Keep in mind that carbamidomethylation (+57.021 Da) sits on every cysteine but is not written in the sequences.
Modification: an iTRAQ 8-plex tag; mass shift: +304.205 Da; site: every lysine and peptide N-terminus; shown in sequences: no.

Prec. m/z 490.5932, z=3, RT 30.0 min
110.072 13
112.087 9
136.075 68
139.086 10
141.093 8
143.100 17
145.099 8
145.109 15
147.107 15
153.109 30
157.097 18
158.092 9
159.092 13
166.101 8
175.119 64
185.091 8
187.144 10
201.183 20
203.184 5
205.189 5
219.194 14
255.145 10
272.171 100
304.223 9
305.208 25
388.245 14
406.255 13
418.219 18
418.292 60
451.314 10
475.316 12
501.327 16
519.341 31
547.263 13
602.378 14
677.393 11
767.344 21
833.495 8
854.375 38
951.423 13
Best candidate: LTPSGYEWGR (near certain)
Modified residues: only the fixed ones
Calculated monoisotopic mass: 1468.7617 Da
Error: -2.7 ppm
Backbone bonds with an ion: 7 of 9
Measured neutral mass: 1468.758 Da
Interpreted peaks: {"immonium R-17": 112.087, "immonium Y": 136.075, "internal PS-28": 157.097, "y1-17": 158.092, "immonium W": 159.092, "y1": 175.119, "internal PS": 185.091, "y3": 418.219, "b1": 418.292, "b2-18": 501.327, "b2": 519.341, "y4": 547.263, "y6": 767.344, "y7": 854.375, "y8": 951.423}

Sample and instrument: The protease used was trypsin. Run on Q Exactive.